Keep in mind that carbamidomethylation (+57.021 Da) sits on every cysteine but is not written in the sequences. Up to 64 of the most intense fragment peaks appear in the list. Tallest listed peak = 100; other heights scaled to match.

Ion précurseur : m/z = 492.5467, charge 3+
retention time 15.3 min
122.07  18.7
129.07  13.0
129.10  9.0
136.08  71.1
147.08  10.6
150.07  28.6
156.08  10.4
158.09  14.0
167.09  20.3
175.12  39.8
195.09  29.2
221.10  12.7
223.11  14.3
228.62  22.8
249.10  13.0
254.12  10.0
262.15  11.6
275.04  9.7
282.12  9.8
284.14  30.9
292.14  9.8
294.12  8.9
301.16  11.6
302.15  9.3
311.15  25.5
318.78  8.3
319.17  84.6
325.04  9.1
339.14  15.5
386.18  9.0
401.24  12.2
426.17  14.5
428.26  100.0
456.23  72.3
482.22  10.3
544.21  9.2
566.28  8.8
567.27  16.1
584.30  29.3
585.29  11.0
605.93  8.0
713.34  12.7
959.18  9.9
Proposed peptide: GSGHSSSYEQHGSR
Est. probability: 0.99
Other contenders: nothing close
Elemental formula: C58H86N22O24 | Error: -0.2 ppm | Explained intensity: 62% | Bonds covered: 9 of 13 | Peptide ends: one end was not made by the enzyme
What each peak is: 319.17 -> y3 | 456.23 -> y4 | 136.08 -> imm(Y) | 175.12 -> y1 | 284.14 -> y5-NH3++ | 584.30 -> y5 | 195.09 -> int GH | 311.15 -> a4 | 228.62 -> y4++ | 167.09 -> int GH-CO | 567.27 -> y5-NH3 | 339.14 -> b4 | 426.17 -> b5 | 158.09 -> y1-NH3 | 713.34 -> y6 | 262.15 -> y2 | 301.16 -> y3-H2O | 482.22 -> y8++ | 282.12 -> int SGH | 302.15 -> y3-NH3 | 566.28 -> y5-H2O

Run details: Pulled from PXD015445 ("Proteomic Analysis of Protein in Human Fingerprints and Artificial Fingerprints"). The sample originates from Homo sapiens. Peptides were generated by digestion with trypsin. Which instrument and fragmentation? Q Exactive and HCD.